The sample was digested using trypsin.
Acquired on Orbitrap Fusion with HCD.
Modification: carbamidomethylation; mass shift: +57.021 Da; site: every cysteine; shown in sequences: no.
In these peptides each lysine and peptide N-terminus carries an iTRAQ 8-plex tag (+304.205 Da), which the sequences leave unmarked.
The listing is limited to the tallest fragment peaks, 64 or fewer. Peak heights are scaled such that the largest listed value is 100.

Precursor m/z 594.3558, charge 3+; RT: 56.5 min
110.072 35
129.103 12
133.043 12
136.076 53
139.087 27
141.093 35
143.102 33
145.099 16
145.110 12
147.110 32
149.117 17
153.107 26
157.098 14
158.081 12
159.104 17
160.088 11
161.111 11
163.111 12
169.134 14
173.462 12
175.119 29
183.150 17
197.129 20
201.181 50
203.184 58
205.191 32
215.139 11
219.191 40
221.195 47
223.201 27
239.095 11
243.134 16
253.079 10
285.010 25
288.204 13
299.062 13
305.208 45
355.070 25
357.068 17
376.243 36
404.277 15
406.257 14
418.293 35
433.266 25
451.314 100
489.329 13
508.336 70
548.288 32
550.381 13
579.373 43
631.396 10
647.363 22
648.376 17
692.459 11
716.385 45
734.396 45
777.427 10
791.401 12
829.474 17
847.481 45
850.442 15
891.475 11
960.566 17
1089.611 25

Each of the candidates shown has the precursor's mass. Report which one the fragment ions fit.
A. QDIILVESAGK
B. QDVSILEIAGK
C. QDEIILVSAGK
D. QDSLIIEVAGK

B, sequence QDVSILEIAGK. Count the b and y ions that match: 5 for A, 11 for B, 5 for C and 5 for D.

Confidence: 99%
What each peak is:
ion	m/z
y1+	451.314
y2+	508.336
b4+	734.396
b5+	847.481
b4-H2O+	716.385
y3+	579.373
b2+	548.288
b1+	433.266
b7+	1089.611
b3+	647.363
b5-H2O+	829.474
b6+	960.566
y4+	692.459